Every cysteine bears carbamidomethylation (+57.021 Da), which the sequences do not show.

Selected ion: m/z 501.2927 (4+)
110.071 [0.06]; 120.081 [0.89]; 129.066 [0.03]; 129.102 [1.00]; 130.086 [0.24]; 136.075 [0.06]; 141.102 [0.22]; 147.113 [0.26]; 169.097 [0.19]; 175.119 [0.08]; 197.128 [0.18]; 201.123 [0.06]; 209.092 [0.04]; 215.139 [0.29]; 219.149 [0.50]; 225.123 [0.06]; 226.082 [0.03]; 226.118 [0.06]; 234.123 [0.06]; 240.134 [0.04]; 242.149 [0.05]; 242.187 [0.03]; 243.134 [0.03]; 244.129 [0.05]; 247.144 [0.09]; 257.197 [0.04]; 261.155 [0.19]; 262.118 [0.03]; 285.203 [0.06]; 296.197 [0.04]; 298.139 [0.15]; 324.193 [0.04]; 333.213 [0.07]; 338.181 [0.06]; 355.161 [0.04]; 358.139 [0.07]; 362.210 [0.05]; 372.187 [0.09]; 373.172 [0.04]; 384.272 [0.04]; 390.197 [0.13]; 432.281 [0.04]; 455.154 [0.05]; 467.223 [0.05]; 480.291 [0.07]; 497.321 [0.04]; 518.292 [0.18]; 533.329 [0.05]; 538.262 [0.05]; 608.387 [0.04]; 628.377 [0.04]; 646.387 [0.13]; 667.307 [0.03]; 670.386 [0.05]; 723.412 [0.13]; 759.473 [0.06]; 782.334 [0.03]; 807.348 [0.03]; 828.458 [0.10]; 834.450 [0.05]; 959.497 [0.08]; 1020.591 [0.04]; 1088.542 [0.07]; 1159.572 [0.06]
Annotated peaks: F immonium = 120.081 | y(1)-H2O = 129.102 | y(1)-NH3 = 130.086 | y(1) = 147.113 | a(2) = 215.139 | b(2)-H2O = 225.123 | internal NF-CO = 234.123 | internal LQ = 242.149 | internal LK = 242.187 | b(2) = 243.134 | y(2)-NH3 = 244.129 | internal KK = 257.197 | y(2) = 261.155 | internal NF = 262.118 | internal RK = 285.203 | b(3)-H2O = 324.193 | b(6)-H2O++ = 362.210 | y(3)-H2O = 372.187 | y(3)-NH3 = 373.172 | internal VRK = 384.272 | y(3) = 390.197 | b(4)-H2O = 480.291 | y(4) = 518.292 | b(5)-H2O = 608.387 | y(5)-H2O = 628.377 | y(5) = 646.387 | b(6)-H2O = 723.412 | y(6) = 759.473 | y(8) = 1020.591
Matches:
  ELVRKDLQNFLKKENK, secure, 99%
Modifications: none; Molecular formula: C89H152N26O26; Monoisotopic mass: 2001.1371 Da; Precursor error: +2.3 ppm; From protein: Protein S100-A9 (S100A9, P06702); Location: 39-54; Residues the ladder does not order: E1-L2, V3-Q8, N9-F10

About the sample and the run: In terms of species, the sample is from Homo sapiens. Experimental condition: clinical group: histologically normal; time: adult; material: rectum; extract: basic reversed-phase peptide fractionation; method: basic reversed-phase fractionation, LTQ Orbitrap Elite; fraction: 16. Enzyme: trypsin. Spectra were acquired by HCD fragmentation.